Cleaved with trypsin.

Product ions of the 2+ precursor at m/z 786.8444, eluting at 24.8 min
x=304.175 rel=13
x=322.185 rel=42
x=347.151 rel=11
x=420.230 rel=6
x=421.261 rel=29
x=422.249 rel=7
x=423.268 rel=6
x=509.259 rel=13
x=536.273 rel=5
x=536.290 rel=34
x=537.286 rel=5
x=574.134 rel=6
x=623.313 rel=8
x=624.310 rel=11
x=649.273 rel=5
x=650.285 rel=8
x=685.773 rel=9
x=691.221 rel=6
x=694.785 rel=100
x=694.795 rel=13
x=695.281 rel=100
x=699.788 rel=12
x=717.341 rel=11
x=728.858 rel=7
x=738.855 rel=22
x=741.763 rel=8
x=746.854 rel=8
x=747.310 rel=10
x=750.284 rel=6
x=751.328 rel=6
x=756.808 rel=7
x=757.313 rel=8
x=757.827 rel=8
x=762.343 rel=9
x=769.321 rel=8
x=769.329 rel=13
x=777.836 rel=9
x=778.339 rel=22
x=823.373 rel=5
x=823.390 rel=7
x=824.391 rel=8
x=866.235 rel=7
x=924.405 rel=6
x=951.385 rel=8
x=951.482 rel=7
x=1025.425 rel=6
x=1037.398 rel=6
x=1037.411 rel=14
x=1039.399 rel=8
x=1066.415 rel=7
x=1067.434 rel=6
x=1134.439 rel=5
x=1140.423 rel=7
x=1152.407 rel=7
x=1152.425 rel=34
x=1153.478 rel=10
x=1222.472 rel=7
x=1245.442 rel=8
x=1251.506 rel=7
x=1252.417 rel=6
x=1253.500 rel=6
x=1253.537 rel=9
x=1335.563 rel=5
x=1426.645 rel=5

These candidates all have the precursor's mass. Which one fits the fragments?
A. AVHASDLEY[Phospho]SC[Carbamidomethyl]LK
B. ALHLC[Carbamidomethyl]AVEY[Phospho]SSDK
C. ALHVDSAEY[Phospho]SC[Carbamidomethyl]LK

Chosen: C (ALHVDSAEY[Phospho]SC[Carbamidomethyl]LK).

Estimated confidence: near certain, 99%
Peak labels: 304.175 b3-18, 322.185 b3, 420.230 y3, 421.261 b4, 536.290 b5, 623.313 b6, 685.773 y11-18(2+), 694.785 y11(2+), 695.281 y11(2+) 13C, 750.284 y5, 751.328 y12(2+), 777.836 prec-18(2+), 778.339 prec-17(2+), 823.390 b8, 1037.398 y8, 1066.415 b9, 1134.439 y9-18, 1152.425 y9, 1153.478 b10, 1251.506 y10